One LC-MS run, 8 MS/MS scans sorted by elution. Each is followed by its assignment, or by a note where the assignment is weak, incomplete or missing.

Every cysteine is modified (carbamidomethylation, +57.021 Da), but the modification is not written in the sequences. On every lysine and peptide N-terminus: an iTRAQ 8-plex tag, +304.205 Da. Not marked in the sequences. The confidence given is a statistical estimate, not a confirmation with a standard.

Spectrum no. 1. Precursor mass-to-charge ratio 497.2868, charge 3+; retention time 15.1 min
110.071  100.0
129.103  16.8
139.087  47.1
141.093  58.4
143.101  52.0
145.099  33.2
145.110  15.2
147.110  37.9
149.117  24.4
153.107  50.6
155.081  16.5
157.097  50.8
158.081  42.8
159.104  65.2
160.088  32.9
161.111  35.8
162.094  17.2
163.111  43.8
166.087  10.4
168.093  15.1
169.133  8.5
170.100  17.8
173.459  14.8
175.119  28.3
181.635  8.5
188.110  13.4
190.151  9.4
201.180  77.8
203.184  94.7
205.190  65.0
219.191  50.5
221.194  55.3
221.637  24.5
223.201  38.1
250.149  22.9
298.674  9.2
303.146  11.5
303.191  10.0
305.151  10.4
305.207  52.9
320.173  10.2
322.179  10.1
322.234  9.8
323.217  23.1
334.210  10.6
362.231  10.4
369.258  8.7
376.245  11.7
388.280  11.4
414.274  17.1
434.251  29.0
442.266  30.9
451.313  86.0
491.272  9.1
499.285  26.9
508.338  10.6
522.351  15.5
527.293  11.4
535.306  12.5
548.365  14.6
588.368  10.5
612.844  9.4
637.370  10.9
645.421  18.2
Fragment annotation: 110.071: imm(H) | 221.637: b1^2 | 250.149: b2^2 | 298.674: b3^2 | 305.207: cleaved tag | 414.274: a1 | 442.266: b1 | 451.313: y1 | 499.285: b2 | 522.351: y2 | 637.370: y3
Candidates:
1. HGPVSADAK: 0.45
2. none of these: 0.55

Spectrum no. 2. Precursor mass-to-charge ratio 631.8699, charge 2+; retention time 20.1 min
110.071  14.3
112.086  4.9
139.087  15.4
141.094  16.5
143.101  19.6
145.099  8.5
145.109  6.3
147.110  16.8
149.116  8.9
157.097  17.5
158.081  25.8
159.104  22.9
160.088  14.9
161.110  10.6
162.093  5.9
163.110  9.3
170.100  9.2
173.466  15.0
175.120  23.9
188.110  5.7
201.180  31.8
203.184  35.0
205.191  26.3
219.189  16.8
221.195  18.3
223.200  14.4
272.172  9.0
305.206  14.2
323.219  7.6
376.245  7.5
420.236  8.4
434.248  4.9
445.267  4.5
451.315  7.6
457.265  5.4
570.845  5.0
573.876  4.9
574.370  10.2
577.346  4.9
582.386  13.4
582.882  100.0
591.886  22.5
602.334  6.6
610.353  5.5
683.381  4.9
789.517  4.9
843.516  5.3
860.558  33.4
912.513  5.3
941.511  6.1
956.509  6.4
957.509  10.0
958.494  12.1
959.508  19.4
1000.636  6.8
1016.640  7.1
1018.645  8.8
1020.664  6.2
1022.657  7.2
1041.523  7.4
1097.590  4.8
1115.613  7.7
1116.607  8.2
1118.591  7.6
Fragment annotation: none
Candidates: none found

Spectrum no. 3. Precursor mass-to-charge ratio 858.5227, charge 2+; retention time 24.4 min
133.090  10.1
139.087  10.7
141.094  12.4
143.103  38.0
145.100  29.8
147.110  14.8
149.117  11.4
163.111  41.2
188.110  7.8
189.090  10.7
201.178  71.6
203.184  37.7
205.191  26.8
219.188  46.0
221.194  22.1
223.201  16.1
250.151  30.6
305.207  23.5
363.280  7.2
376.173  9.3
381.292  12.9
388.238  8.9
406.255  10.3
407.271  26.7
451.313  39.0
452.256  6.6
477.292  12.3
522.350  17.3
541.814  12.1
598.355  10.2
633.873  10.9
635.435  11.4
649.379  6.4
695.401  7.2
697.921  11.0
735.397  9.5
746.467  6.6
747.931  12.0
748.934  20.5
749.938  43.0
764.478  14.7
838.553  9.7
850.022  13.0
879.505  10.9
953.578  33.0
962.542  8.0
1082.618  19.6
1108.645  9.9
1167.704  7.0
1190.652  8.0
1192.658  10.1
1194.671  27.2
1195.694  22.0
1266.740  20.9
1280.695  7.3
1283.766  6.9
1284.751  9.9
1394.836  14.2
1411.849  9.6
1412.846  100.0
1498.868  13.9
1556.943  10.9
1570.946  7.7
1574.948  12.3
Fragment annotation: none
Candidates: no confident match

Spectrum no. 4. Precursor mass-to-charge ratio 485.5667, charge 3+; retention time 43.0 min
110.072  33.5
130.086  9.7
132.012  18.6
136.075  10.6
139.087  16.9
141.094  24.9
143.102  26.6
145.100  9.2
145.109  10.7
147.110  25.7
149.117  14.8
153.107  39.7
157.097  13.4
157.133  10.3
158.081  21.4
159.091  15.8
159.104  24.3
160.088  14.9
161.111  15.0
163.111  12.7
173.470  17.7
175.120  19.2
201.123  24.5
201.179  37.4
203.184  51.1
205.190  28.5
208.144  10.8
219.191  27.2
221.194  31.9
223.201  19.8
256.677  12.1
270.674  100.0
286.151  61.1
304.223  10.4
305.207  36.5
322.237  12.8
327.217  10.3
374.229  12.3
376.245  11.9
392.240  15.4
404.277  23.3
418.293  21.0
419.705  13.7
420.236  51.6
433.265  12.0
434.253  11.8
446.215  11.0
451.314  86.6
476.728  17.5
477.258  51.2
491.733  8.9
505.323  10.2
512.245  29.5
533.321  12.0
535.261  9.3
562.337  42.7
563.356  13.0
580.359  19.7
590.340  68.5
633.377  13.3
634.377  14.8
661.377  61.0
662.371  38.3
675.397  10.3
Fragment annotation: none
Candidates: not identified

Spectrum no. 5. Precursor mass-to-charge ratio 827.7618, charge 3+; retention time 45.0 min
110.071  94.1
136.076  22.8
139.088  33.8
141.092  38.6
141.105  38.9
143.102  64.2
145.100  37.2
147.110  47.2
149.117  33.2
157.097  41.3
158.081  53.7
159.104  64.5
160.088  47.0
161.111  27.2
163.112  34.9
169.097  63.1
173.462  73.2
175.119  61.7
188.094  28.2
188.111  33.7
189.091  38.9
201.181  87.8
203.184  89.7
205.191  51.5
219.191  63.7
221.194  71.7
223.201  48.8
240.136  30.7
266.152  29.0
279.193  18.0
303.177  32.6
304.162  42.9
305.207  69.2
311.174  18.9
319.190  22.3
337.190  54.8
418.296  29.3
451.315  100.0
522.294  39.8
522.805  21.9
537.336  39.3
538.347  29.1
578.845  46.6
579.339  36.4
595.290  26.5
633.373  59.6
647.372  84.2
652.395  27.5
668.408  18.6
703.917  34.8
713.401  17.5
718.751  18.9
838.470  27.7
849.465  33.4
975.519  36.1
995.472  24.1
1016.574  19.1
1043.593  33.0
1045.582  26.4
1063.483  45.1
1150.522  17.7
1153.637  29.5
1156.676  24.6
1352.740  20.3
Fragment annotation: none
Candidates: unassigned

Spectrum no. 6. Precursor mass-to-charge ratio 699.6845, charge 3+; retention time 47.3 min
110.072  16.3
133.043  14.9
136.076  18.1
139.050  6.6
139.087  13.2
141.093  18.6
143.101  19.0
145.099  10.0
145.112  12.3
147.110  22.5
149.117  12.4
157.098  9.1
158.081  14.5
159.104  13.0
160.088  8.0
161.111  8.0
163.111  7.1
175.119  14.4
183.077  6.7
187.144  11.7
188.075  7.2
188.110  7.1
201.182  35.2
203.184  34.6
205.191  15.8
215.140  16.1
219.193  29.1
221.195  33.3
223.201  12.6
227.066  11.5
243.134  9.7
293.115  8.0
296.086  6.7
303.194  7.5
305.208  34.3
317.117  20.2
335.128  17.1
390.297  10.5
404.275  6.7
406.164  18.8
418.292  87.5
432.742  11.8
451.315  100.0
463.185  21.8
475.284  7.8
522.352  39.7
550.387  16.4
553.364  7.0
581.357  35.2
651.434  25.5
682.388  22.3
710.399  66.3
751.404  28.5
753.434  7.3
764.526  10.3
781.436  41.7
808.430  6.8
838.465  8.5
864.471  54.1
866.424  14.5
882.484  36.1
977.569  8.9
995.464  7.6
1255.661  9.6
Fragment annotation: none
Candidates: none found

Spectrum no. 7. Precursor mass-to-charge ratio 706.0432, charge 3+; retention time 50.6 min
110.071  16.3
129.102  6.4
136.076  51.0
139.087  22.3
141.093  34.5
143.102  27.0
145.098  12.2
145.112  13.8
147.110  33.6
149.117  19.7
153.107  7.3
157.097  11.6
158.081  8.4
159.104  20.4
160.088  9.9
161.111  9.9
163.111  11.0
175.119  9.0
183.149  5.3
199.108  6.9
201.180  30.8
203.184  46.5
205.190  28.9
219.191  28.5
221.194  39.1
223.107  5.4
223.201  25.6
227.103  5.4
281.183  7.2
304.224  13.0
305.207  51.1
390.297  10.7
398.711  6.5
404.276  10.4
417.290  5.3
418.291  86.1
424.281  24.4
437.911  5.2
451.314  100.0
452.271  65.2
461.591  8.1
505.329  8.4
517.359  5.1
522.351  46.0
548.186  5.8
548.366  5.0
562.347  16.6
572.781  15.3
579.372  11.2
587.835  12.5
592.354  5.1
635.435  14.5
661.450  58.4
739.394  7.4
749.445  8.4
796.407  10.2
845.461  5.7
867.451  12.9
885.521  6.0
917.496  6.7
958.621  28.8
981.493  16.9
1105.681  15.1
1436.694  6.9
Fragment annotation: none
Candidates: no peptide assigned

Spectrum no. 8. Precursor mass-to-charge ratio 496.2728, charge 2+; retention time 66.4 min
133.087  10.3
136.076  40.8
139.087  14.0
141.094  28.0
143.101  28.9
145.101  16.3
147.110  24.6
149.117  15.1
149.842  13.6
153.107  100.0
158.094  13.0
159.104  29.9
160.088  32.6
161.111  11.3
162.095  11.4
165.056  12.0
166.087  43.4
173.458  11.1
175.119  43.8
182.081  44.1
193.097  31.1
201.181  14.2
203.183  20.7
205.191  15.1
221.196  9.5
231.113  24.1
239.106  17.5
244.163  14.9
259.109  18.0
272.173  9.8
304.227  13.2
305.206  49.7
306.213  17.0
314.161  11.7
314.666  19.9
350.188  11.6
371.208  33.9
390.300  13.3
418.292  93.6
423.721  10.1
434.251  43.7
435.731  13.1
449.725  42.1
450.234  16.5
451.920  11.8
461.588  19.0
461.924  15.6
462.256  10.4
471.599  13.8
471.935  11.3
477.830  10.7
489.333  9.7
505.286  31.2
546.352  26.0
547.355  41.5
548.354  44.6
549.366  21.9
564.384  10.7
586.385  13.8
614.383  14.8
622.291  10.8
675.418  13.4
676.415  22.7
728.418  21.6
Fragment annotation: none
Candidates: no reliable match

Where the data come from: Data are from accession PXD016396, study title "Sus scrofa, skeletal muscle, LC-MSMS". The sample under study is from Sus scrofa domesticus. Weaned piglets were fed a control diet (1.31% lysine), a lysine-deficient diet (0.83%), or a lysine-deficient diet followed by rescue with the control level, to test whether satellite cells and the mTORC1 pathway mediate lysine-driven muscle growth. Longissimus dorsi muscle from day 28 was analysed by 8-plex iTRAQ proteomics, with the three diet groups multiplexed in each run. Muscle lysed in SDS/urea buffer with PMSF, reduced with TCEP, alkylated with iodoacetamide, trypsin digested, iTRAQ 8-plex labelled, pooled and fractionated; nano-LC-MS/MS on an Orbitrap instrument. Sample conditions: run type: fraction series; strain: Duroc x Landrace x Large White crossbred; material: longissimus dorsi skeletal muscle; multiplexed diets: control (1.31% lysine), lysine deficiency (0.83% lysine), lysine rescue, pooled reference; fraction: 8. Digestion protease: trypsin. Instrument = Orbitrap Fusion; fragmentation = HCD.